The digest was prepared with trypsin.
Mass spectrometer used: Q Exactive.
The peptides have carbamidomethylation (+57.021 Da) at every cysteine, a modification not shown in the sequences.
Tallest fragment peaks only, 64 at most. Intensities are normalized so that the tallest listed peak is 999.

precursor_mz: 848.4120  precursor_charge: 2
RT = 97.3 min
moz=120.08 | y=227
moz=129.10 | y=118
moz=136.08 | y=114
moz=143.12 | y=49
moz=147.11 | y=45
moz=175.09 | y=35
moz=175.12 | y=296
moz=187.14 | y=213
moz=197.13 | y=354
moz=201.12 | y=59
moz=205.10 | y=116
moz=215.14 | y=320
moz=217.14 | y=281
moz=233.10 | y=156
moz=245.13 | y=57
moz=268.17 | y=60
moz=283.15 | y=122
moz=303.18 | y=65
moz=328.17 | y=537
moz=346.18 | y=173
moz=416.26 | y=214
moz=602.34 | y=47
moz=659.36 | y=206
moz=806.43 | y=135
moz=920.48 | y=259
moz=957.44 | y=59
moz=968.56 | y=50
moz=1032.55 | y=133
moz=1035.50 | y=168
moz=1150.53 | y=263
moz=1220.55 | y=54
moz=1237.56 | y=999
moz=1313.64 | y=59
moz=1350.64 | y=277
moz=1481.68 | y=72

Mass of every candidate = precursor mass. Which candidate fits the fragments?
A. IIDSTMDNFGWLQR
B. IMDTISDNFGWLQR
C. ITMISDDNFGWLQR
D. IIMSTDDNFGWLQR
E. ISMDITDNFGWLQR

Best fit: C
Series b and y, matched ions: 8 for A, 9 for B, 14 for C, 9 for D and 9 for E.

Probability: 0.99
Peak assignments: {"175.12": "y1+", "303.18": "y2+", "416.26": "y3+", "602.34": "y4+", "659.36": "y5+", "806.43": "y6+", "920.48": "y7+", "1035.50": "y8+", "1150.53": "y9+", "1237.56": "y10+", "1350.64": "y11+", "1481.68": "y12+", "215.14": "b2+", "346.18": "b3+", "197.13": "b2-H2O+", "328.17": "b3-H2O+", "187.14": "a2+", "201.12": "int. IS", "205.10": "int. TM-CO", "217.14": "int. MI-CO", "233.10": "int. TM", "245.13": "int. MI", "120.08": "F immonium"}